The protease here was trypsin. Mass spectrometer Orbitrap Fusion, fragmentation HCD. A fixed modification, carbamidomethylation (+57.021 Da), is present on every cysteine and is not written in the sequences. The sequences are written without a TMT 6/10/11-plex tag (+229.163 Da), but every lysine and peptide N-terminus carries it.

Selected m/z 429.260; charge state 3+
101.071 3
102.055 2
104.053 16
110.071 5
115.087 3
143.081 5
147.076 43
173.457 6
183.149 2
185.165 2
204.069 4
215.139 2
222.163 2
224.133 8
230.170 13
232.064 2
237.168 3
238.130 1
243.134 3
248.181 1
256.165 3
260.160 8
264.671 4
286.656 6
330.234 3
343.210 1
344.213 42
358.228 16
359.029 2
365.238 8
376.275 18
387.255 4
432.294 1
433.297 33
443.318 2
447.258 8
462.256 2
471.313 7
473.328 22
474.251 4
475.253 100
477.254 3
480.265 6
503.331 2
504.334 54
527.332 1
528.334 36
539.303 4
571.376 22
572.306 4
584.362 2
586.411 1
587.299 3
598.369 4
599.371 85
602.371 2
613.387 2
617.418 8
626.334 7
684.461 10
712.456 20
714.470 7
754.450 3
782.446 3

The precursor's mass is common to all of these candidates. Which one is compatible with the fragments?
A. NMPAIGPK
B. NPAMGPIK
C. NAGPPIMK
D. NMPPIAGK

Which one? D, NMPPIAGK. Counting the matched b and y ions gives 7 for A, 3 for B, 2 for C and 9 for D.

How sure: confident
Ion assignments:
mz,ion
376.275,y1
433.297,y2
504.334,y3
617.418,y4
714.470,y5
344.213,b1
475.253,b2
572.306,b3
782.446,b5
447.258,a2
754.450,a5
104.053,imm M
230.170,cleaved tag